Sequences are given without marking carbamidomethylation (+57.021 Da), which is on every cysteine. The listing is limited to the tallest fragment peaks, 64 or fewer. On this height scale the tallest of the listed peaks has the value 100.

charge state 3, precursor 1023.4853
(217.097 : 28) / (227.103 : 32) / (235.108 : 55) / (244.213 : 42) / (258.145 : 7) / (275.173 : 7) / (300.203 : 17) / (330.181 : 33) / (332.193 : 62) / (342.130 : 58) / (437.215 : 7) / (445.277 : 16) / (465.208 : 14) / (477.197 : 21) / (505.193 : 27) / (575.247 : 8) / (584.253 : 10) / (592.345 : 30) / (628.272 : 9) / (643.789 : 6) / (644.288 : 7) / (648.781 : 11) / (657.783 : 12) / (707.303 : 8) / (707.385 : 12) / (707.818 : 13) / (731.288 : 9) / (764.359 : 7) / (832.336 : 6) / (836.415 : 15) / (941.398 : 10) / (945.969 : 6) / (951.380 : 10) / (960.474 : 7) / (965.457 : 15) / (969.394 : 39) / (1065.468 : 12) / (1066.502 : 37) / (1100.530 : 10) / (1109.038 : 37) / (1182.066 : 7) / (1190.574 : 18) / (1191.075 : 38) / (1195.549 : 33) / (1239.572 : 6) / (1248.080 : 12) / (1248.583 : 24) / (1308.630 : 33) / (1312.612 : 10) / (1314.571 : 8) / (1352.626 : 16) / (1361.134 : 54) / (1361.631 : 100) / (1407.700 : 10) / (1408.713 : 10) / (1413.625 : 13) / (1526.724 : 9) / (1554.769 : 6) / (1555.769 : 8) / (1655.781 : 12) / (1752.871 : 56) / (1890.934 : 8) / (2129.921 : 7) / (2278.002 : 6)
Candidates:
1. FSIPEDYPETHPTFVLETEEDFIGQK	99%
Chemical formula: C141H202N30O47
Backbone bonds with an ion: 18 of 25
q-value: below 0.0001
Protein's organism: Entamoeba histolytica
Observed mass: 3067.434 Da
Assigned peaks:
y2	275.173
y3	332.193
y4	445.277
y5	592.345
y7	836.415
y8	965.457
y9	1066.502
y10	1195.549
y11	1308.630
y12	1407.700
y13	1554.769
y15	1752.871
y19 2+	1109.038
y20 2+	1190.574
y21 2+	1248.080
y23 2+	1361.134
b2	235.108
b12	1413.625
y2-NH3	258.145
y19-NH3 2+	1100.530
y20-NH3 2+	1182.066
y21-NH3 2+	1239.572
y23-NH3 2+	1352.626
b2-H2O	217.097
b3-H2O	330.181
int(PE)	227.103
int(PED)	342.130
int(THPT)	437.215
int(PETH)	465.208
int(PEDY)	505.193
int(PEDYPE)	731.288
y20 2+ M+1	1191.075
y21 2+ M+1	1248.583
y23 2+ M+1	1361.631
y12 M+1	1408.713
y13 M+1	1555.769

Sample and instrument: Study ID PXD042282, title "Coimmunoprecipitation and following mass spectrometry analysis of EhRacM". Sampled organism(s): Entamoeba histolytica HM-1:IMSS. Sample details: strain: HM-1:IMSS; material: trophozoites; genotype: empty vector (pEhEx-HA mock); treatment: DSP crosslinking; medium: BIS medium; extract: anti-HA co-immunoprecipitation eluate. The sample was digested using trypsin. What were the spectra measured on? Orbitrap Fusion Lumos.